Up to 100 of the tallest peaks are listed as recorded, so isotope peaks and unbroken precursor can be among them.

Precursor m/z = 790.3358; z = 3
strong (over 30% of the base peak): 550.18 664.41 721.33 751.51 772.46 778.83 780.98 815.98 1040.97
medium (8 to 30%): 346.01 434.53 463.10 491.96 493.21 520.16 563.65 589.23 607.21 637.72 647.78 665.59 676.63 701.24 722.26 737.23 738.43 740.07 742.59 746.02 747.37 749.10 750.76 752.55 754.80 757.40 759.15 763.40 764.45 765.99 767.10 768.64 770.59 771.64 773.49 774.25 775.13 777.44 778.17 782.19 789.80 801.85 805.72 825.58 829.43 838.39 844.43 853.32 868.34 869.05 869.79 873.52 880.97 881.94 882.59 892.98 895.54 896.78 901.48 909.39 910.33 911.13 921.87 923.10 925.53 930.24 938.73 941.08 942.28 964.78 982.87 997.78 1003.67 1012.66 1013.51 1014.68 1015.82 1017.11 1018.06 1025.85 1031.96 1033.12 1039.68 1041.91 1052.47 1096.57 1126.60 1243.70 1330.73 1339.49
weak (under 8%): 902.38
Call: SHISPSRESGEEYESGSGSNSW
Conf.: fair
Alternative assignments: -
Peaks accounted for:
| m/z | ion |
|---|---|
| 493.21 | y4 |
| 550.18 | y5 |
| 721.33 | b13-H2O^2+ |
| 747.37 | b7-H2O |
| 780.98 | y8 |
| 838.39 | b15^2+ |
| 880.97 | y16^2+ |
| 910.33 | y9 |
| 911.13 | y9 13C |
| 1039.68 | b20^2+ |

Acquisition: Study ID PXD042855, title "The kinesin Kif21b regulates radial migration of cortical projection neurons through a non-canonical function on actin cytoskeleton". Biological source: Mus musculus. Sample conditions: material: brain cortex; time: embryonic day 18. The protein sample was treated with trypsin for digestion. Fragmentation: CID; instrument: Orbitrap Exploris 480. Fragment m/z values are accurate only to about 0.5.